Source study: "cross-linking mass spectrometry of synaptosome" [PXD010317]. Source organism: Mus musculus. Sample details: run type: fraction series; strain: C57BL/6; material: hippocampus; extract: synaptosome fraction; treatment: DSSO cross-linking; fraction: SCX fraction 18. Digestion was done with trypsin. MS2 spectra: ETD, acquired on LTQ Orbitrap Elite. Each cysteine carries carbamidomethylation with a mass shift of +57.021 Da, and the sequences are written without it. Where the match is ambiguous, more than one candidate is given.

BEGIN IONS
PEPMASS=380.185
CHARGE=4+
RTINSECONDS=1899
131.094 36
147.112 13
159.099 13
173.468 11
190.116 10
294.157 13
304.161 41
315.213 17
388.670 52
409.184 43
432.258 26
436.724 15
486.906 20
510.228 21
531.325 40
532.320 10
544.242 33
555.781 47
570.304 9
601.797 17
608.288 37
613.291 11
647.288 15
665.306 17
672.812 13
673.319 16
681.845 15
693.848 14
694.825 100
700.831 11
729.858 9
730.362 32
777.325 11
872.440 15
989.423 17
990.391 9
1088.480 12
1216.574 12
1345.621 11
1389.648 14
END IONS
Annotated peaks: c(12)²⁺ 694.825; z(6)²⁺ 388.670; c(10)²⁺ 555.781; z(3) 409.184; c(3) 304.161; c(5) 531.325; z(10)²⁺ 608.288; z(1) 131.094; z(9)²⁺ 544.242; c(4) 432.258; z(4) 510.228; z(11)²⁺ 665.306; z(8)+H 989.423; c(8) 872.440; z(5) 647.288; c(8)²⁺ 436.724; z(2) 294.157; y(1) 147.112; z(9)+H 1088.480; z(10)+H 1216.574; z(12)²⁺ 700.831; c(11)²⁺ 613.291; c(2) 190.116
Leading candidate: TANKVDPEHTDYK, probability 99%
Modifications: none | Elemental formula: C65H100N18O24 | Calculated monoisotopic mass: 1516.7158 Da | Matched intensity: 73% | Backbone bonds with an ion: 11 of 12 | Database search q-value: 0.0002 | Source protein: Phosphatidylinositol polyphosphate 5-phosphatase type IV (Inpp5e, Q9JII1) | Protein positions: 212-224 | Taxon: Mus musculus | Precursor neutral mass: 1516.711 Da